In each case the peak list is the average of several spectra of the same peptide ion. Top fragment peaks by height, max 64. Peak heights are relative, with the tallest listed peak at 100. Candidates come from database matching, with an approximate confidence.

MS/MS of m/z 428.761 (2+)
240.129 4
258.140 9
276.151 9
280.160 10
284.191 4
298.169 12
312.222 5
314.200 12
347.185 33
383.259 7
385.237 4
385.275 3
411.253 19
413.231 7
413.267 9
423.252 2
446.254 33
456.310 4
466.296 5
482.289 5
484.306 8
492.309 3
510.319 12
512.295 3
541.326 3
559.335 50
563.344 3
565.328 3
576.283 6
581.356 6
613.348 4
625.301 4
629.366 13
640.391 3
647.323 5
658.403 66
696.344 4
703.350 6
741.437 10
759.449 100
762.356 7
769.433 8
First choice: PTVLVAEK - secure
Modified residues: none; Matched intensity: 81%; Bonds covered: 6 of 7; Order not fixed by the main ion series: E7-K8
Labelled peaks:
240.129 4 none
258.140 9 y2-H2O
276.151 9 y2
280.160 10 b3-H2O
284.191 4 int LVA
298.169 12 b3
312.222 5 int VLV
314.200 12 int TVL
347.185 33 y3
383.259 7 a4
385.237 4 none
385.275 3 none
411.253 19 b4
413.231 7 int LVAE
413.267 9 int TVLV
423.252 2 none
446.254 33 y4
456.310 4 none
466.296 5 none
482.289 5 none
484.306 8 none
492.309 3 b5-H2O
510.319 12 b5
512.295 3 none
541.326 3 y5-H2O
559.335 50 y5
563.344 3 b6-H2O
565.328 3 none
576.283 6 none
581.356 6 b6
613.348 4 none
625.301 4 none
629.366 13 none
640.391 3 y6-H2O
647.323 5 none
658.403 66 y6
696.344 4 none
703.350 6 none
741.437 10 y7-H2O
759.449 100 y7
762.356 7 none
769.433 8 none

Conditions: The sample was obtained from Zea mays. MS2 fragmentation method: CID.